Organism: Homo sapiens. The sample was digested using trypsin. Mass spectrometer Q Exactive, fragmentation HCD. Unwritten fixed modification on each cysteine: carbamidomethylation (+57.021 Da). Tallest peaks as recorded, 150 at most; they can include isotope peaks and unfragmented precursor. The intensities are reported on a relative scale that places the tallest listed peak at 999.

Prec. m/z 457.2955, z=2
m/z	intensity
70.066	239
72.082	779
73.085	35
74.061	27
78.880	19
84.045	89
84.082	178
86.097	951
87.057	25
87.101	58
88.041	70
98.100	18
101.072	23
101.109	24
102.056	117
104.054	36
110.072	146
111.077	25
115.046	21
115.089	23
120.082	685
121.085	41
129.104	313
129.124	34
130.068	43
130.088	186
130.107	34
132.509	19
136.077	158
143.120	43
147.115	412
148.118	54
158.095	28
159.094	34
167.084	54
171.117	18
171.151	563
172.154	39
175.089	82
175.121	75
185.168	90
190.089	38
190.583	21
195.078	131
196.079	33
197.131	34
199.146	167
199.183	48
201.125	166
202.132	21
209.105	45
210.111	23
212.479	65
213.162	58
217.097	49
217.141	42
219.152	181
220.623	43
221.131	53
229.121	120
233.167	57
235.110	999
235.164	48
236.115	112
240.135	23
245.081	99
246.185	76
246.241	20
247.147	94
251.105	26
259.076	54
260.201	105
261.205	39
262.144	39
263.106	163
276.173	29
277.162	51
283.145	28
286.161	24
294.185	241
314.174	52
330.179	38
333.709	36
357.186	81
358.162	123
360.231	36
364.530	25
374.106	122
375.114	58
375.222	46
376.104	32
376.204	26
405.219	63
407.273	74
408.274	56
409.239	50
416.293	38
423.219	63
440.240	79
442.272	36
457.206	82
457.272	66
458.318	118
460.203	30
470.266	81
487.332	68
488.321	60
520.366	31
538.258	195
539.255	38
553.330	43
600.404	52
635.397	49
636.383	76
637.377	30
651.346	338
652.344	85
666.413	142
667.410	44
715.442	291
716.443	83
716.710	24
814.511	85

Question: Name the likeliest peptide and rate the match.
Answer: VVDIAGLVK, near certain, 99%

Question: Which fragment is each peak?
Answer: 86.097 L/I immonium, 72.082 V immonium, 171.151 a2, 147.115 y1, 129.104 y1-18, 715.442 y7, 130.088 y1-17, 84.082 K-17 immonium, 199.146 b2, 814.511 y8, 716.443 y7 iso1, 246.185 y2, 88.041 D immonium, 487.332 y5, 87.101 L/I immonium iso1, 148.118 y1 iso1, 314.174 b3, 600.404 y6, 409.239 b4-18, 172.154 a2 iso1, 416.293 y4, 73.085 V immonium iso1, 101.109 K immonium